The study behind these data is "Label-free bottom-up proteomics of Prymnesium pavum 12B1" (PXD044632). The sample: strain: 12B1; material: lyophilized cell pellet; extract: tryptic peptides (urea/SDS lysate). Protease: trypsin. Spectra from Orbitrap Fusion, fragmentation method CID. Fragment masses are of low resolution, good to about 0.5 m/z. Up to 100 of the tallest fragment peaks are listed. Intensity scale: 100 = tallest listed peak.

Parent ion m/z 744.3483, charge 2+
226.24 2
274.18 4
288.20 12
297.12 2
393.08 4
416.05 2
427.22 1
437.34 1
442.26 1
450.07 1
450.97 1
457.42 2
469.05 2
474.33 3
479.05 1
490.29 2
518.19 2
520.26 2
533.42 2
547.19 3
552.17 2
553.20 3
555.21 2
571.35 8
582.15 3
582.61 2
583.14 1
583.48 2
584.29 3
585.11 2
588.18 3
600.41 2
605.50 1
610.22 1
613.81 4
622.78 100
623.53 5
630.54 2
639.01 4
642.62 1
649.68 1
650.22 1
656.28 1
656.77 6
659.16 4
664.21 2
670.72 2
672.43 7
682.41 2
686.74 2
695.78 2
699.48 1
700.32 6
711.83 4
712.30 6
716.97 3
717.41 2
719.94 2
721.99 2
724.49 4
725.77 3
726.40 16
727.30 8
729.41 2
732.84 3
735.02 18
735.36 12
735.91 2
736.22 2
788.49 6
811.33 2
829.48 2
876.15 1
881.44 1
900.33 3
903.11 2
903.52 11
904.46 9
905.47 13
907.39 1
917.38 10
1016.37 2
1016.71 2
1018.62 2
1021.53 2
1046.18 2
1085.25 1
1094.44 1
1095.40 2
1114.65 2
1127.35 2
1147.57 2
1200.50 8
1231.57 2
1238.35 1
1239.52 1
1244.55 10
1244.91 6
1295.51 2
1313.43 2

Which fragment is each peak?
y2: 288.20
y4: 474.33
b6-H2O: 553.20
y5: 588.18
y11^2+: 622.78
b7: 700.32
precursor-H2O^2+: 735.02
y7: 788.49
b8-H2O: 811.33
y8: 917.38
b12: 1200.50
y11: 1244.55
b13-H2O: 1295.51

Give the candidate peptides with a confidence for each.
* GSVPTEEEANADLR, 99%